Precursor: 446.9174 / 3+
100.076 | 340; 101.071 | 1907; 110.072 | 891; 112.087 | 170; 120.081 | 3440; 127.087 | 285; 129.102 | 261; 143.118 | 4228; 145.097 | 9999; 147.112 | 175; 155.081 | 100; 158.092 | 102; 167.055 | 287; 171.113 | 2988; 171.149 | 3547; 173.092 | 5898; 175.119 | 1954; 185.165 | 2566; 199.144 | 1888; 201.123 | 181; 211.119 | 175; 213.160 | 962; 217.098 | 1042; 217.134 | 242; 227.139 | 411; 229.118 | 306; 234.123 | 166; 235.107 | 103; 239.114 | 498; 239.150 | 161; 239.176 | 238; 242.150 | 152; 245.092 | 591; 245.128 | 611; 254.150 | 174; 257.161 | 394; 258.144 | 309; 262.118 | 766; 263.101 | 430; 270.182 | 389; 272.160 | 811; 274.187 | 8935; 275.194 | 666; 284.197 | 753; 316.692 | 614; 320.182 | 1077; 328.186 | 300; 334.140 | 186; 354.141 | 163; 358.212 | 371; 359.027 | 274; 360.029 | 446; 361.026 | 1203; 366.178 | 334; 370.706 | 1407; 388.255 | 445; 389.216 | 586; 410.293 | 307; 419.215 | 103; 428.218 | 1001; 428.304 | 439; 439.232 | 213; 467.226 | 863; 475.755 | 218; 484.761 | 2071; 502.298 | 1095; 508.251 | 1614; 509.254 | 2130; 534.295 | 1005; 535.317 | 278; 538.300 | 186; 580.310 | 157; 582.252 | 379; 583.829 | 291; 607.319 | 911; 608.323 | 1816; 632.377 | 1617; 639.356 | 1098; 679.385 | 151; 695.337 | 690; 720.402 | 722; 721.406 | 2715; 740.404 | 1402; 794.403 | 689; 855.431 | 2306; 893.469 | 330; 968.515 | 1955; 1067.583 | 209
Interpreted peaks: {"175.119": "y1 +R", "274.187": "y2 +V", "389.216": "y3 +D", "502.298": "y4 +L", "639.356": "y5 +H", "320.182": "y5^2", "740.404": "y6 +T", "370.706": "y6^2", "855.431": "y7 +D", "428.218": "y7^2", "968.515": "y8 +L", "484.761": "y8^2", "1067.583": "y9 +V", "534.295": "y9^2", "583.829": "y10^2 +V", "173.092": "b2 +TA", "272.160": "b3 +V", "158.092": "y1-NH3", "257.161": "y2-NH3", "419.215": "y7-H2O^2", "475.755": "y8-H2O^2", "155.081": "b2-H2O", "254.150": "b3-H2O", "145.097": "a2", "171.149": "internal-VV-CO", "185.165": "internal-VL-CO", "199.144": "internal-VV", "201.123": "internal-LD-CO", "211.119": "internal-TH-CO", "213.160": "internal-VL", "229.118": "internal-LD", "239.114": "internal-TH", "270.182": "internal-AVV", "328.186": "internal-VLD", "354.141": "internal-DTH", "366.178": "internal-HLD", "467.226": "internal-LDTH", "110.072": "Imm-H", "112.087": "Imm-R-NH3"}
Top hit: TAVVLDTHLDVR
How sure: 0.99
Chemical formula: C58H99N17O19 | Bonds covered: 10 of 11 | Protein match: Uncharacterized protein (MXAN_1916, Q1DB13) | Organism: Myxococcus xanthus | Neutral mass: 1337.730 Da | Residues whose order the peaks leave open: T1-A2
Probable second peptide in the scan: AVLVGFER (2+, m/z 445.76): b2 171.113, b3 284.197, y4 508.251, y5 607.319, y6 720.402

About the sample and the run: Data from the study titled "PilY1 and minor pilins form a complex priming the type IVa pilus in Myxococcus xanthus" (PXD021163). Material from Myxococcus xanthus DK 1622 was analysed. Sample details: strain: DK1622 derivative. Peptides were generated by digestion with trypsin. The experiment used Q Exactive as its mass spectrometer.